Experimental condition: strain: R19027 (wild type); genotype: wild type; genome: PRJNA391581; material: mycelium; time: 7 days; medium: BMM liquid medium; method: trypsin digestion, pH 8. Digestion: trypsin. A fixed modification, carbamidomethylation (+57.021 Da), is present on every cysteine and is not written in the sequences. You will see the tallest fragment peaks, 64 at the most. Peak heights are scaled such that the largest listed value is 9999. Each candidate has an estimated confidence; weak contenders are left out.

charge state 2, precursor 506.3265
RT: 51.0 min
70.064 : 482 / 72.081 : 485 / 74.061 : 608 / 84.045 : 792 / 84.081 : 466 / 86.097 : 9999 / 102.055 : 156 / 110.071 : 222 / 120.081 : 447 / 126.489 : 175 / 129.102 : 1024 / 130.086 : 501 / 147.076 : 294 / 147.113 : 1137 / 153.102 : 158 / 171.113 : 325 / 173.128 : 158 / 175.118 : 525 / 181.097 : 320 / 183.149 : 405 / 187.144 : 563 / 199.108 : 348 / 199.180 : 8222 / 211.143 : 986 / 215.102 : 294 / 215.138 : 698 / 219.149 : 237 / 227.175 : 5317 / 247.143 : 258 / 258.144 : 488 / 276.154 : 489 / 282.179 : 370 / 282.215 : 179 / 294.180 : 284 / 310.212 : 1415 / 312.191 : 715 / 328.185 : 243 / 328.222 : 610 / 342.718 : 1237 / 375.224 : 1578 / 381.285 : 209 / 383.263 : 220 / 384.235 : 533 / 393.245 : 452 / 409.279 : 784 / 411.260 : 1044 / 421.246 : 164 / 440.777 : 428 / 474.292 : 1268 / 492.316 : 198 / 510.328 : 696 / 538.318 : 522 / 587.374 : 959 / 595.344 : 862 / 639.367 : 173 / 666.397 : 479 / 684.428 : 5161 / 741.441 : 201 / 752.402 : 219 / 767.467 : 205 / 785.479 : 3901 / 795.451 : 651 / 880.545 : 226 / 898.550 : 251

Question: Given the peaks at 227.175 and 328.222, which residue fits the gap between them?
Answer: A gap of 101.047 fits threonine (T), residue mass 101.048.

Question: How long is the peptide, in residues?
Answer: It contains 9 residues.

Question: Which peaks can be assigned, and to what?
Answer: 70.064 imm P, 72.081 imm V, 74.061 imm T, 84.045 imm E-H2O, 84.081 imm K-NH3, 86.097 imm L/I, 102.055 imm E, 129.102 y1-H2O+, 130.086 y1-NH3+, 147.113 y1+, 171.113 internal TP-CO, 181.097 internal TP-H2O, 183.149 internal PL-CO, 187.144 internal LT-CO, 199.108 internal TP, 199.180 a2+, 211.143 internal PL, 215.138 internal LT, 227.175 b2+, 258.144 y2-H2O+, 276.154 y2+, 294.180 internal LTP-H2O, 310.212 b3-H2O+, 312.191 internal LTP, 328.185 internal VVE, 328.222 b3+, 342.718 y6++, 375.224 y3+, 384.235 y7-H2O++, 393.245 y7++, 409.279 internal PLVV, 411.260 internal TPLV, 440.777 y8-H2O++, 474.292 y4+, 587.374 y5+, 684.428 y6+, 767.467 y7-H2O+, 785.479 y7+, 880.545 y8-H2O+, 898.550 y8+

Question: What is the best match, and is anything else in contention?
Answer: LLTPLVVEK
How sure: 0.99

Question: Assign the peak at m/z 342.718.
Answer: The signal at m/z 342.718 corresponds to y6++, namely the last 6 residues (PLVVEK), charge 2+.